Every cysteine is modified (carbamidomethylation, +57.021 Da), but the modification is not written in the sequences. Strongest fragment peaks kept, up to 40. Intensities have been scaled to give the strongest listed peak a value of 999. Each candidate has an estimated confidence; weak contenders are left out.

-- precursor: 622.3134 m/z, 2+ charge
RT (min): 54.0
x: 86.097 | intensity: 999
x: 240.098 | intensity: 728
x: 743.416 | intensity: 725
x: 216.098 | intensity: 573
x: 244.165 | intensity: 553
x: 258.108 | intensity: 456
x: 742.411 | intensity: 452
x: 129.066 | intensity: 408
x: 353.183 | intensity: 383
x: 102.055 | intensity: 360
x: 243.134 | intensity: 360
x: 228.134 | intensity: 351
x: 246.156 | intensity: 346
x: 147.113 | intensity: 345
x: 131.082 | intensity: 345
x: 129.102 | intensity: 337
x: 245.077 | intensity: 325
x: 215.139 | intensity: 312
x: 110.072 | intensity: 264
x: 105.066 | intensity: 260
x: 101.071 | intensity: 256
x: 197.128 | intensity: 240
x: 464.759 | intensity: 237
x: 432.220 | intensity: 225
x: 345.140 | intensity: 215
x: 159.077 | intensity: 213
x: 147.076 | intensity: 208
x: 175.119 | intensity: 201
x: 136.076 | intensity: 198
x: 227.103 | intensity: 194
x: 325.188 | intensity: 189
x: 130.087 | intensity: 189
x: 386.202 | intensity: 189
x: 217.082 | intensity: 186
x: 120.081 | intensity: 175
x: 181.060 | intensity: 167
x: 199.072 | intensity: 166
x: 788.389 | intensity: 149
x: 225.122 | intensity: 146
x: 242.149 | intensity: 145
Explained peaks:
147.113	y(1)+
244.165	y(2)+
216.098	b(2)+
345.140	b(3)+
129.102	y(1)-H2O+
130.087	y(1)-NH3+
199.072	b(2)-NH3+
242.149	internal GAI
86.097	immonium L/I
101.071	immonium Q
102.055	immonium E
Match: SQELEN[+0.9840]GGAIPK - 0.40

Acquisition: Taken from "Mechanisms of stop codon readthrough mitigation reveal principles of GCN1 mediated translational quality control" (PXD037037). The study's record names Caenorhabditis elegans and Homo sapiens. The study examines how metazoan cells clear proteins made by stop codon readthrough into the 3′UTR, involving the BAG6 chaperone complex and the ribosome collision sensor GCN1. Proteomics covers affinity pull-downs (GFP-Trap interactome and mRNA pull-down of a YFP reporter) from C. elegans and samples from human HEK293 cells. The proteins underwent trypsin digestion. Note that the data were acquired on Q Exactive HF with HCD fragmentation.